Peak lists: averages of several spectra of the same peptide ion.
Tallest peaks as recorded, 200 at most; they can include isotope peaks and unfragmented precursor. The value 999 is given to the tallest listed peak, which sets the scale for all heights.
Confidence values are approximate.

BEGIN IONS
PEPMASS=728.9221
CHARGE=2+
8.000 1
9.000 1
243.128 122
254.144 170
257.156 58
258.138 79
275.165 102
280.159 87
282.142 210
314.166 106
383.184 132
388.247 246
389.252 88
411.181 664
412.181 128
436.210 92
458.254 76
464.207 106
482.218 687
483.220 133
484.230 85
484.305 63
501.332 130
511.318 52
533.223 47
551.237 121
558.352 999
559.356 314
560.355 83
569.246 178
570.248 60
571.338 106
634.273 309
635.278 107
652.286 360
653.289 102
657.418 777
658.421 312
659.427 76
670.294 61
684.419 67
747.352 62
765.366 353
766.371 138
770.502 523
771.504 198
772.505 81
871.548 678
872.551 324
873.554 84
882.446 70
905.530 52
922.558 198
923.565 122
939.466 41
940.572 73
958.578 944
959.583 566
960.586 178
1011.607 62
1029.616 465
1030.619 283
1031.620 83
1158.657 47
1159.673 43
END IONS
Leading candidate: QGLEASTLVGLLQK
Probability correct: 99%
Alternatives: none in contention
Calculated monoisotopic mass: 1455.8297 Da
Share of listed intensity explained: 79%
Interpreted peaks:
mz,ion
558.352,y5
958.578,y9
657.418,y6
482.218,b5-NH3
871.548,y8
411.181,b4-NH3
959.583,y9 isotope
770.502,y7
1029.616,y10
872.551,y8 isotope
559.356,y5 isotope
658.421,y6 isotope
1030.619,y10 isotope
388.247,y3
282.142,b3-NH3
771.504,y7 isotope
569.246,b6-NH3
960.586,y9 2nd isotope
483.220,b5-NH3 isotope
501.332,y4
412.181,b4-NH3 isotope
243.128,internal LE
314.166,internal LEA
275.165,y2
389.252,y3 isotope
484.230,b5-NH3 2nd isotope
873.554,y8 2nd isotope
560.355,y5 2nd isotope
1031.620,y10 2nd isotope
772.505,y7 2nd isotope
258.138,y2-NH3
659.427,y6 2nd isotope
940.572,y9-H2O
882.446,b9-NH3
484.305,y4-NH3
1011.607,y10-H2O
670.294,b7-NH3
570.248,b6-NH3 isotope
257.156,y2-H2O
1158.657,y11
1159.673,y11 isotope
939.466,b10-NH3

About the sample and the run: Derived from Zea mays. Acquired with CID fragmentation.